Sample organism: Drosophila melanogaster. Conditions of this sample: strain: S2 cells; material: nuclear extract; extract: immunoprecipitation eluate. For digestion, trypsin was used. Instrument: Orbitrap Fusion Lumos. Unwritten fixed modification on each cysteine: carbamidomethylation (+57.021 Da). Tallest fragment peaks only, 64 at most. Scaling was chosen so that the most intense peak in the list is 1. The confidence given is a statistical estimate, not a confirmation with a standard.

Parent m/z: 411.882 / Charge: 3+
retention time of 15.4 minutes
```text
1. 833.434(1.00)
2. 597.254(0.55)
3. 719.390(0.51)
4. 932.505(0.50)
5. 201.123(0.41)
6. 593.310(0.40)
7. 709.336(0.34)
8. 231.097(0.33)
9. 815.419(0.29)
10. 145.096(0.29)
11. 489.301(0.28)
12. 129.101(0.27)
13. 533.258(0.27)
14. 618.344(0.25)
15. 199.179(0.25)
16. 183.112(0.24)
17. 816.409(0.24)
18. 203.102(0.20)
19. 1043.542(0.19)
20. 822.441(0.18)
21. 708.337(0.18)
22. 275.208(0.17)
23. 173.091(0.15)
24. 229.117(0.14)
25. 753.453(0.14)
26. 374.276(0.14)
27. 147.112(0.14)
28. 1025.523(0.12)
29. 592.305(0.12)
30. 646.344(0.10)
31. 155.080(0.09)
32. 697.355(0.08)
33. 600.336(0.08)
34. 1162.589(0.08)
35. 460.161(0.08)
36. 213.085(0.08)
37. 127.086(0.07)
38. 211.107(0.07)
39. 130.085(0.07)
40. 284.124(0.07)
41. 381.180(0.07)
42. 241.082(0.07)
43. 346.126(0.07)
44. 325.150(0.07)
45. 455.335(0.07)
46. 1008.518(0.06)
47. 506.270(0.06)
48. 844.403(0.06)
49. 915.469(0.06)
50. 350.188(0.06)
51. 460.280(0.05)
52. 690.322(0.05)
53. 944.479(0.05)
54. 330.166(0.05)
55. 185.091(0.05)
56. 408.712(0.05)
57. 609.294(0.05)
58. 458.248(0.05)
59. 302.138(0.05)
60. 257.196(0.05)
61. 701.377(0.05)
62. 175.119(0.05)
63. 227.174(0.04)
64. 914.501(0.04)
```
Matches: {"ATEVNTEDVKK": "99%"}
Bond coverage: 10 of 10
Order taken from the database: none
Peak annotations: 147.112 y1, 275.208 y2, 374.276 y3, 489.301 y4, 618.344 y5, 719.390 y6, 833.434 y7, 932.505 y8, 1162.589 y10, 173.091 b2, 302.138 b3, 129.101 y1-H2O, 130.085 y1-NH3, 257.196 y2-H2O, 600.336 y5-H2O, 701.377 y6-H2O, 815.419 y7-H2O, 816.409 y7-NH3, 408.712 y7-NH3 2+, 914.501 y8-H2O, 915.469 y8-NH3, 458.248 y8-NH3 2+, 1043.542 y9-H2O, 155.080 b2-H2O, 284.124 b3-H2O, 145.096 a2, 201.123 internal-EV-CO, 203.102 internal-TE-CO, 211.107 internal-EV-H2O, 213.085 internal-TE-H2O, 229.117 internal-EV, 231.097 internal-TE, 330.166 internal-TEV